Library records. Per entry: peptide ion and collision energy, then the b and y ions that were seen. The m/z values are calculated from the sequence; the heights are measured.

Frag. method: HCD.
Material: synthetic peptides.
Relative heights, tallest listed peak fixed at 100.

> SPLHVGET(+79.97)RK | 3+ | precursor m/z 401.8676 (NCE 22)
147.113=14 = y1
152.111=6 = y2²⁺
185.092=37 = b2
303.214=8 = y2
360.687=14 = b7²⁺
385.184=10 = y6²⁺
435.235=26 = b4
453.713=37 = y7²⁺
510.255=100 = y8²⁺
558.782=75 = y9²⁺
670.292=12 = y5
720.367=10 = b7
769.360=8 = y6

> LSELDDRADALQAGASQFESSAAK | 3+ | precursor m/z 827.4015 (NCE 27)
147.113=13 = y1
201.123=13 = b2
218.150=7 = y2
330.166=7 = b3
463.251=13 = y5
543.757=20 = b10²⁺
577.278=7 = y12²⁺
641.307=13 = y13²⁺
664.328=40 = b12²⁺
697.849=7 = y14²⁺
699.847=20 = b13²⁺
728.357=13 = b14²⁺
739.362=53 = y7
763.876=7 = b15²⁺
829.405=7 = b7
867.421=27 = y8
904.450=13 = y18²⁺
944.955=20 = b18²⁺
954.453=67 = y9
1015.469=20 = b9
1019.477=13 = y20²⁺
1025.490=27 = y10
1076.019=7 = y21²⁺
1082.511=100 = y11
1086.506=47 = b10
1153.548=73 = y12
1184.057=13 = y23²⁺
1199.590=60 = b11
1281.607=7 = y13
1327.649=20 = b12
1526.745=7 = b15

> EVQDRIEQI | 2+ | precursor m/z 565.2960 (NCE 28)
132.102=57 = y1
229.118=24 = b2
260.160=42 = y2
371.198=15 = b6²⁺
435.719=7 = b7²⁺
451.241=12 = y7²⁺
499.749=14 = b8²⁺
628.305=10 = b5
658.388=10 = y5
741.389=24 = b6
773.415=44 = y6
870.432=78 = b7
901.474=100 = y7
998.490=38 = b8

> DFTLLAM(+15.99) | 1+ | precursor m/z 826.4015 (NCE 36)
166.053=59 = y1
237.090=54 = y2
263.103=36 = b2
350.174=23 = y3
364.150=100 = b3
463.258=4 = y4
477.234=23 = b4
590.318=7 = b5
661.356=1 = b6

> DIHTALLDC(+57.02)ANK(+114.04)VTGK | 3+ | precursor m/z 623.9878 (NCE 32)
147.113=16 = y1
204.134=42 = y2
229.118=12 = b2
305.182=62 = y3
323.698=3 = y5²⁺
326.177=3 = b6²⁺
366.177=34 = b3
380.719=5 = y6²⁺
382.719=3 = b7²⁺
404.250=41 = y4
416.238=5 = y7²⁺
440.232=8 = b8²⁺
467.225=24 = b4
496.253=12 = y8²⁺
520.247=33 = b9²⁺
538.262=57 = b5
553.767=6 = y9²⁺
610.309=4 = y10²⁺
646.388=29 = y5
651.346=100 = b6
702.369=3 = y12²⁺
733.856=4 = b12²⁺
752.893=2 = y13²⁺
760.431=57 = y6
764.430=30 = b7
821.422=4 = y14²⁺
831.468=40 = y7
879.457=35 = b8
991.499=16 = y8
1039.488=7 = b9
1106.526=20 = y9
1110.525=5 = b10
1219.610=4 = y10
1224.568=5 = b11